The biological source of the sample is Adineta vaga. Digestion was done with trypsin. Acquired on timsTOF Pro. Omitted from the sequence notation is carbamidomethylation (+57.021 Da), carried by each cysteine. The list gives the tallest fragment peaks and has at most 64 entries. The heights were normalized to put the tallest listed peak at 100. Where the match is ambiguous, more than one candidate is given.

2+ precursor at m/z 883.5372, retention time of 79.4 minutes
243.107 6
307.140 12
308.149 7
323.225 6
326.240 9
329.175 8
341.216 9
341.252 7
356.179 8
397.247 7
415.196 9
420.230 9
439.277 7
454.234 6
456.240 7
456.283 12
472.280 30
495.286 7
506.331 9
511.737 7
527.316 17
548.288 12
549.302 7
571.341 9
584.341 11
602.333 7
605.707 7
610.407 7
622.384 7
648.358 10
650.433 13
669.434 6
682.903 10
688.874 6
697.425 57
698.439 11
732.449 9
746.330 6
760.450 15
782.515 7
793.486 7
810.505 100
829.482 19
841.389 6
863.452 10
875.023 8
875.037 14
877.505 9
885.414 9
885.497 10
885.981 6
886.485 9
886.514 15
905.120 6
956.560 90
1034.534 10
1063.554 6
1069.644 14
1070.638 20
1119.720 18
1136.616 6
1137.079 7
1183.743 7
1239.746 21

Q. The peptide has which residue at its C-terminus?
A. The residue is lysine (K).

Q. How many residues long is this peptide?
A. The peptide has 16 residues.

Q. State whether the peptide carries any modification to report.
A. None to report.

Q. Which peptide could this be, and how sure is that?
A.
- KLVDAGIIPVLVQLCK - 0.99

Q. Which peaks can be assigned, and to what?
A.
  307.14 y2
  420.23 y3
  548.29 y4
  760.45 y6
  956.56 y8
  1069.64 y9
  1239.75 y11
  341.25 b3
  456.28 b4
  527.32 b5
  584.34 b6
  697.43 b7
  810.51 b8
  1119.72 b11
  793.49 b8-NH3
  397.25 b8-NH3^2
  669.43 a7
  782.52 a8
  875.02 precursor-NH3^2
  341.22 int(LVQ)

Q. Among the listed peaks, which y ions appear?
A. y2, y3, y4, y6, y8, y9 and y11.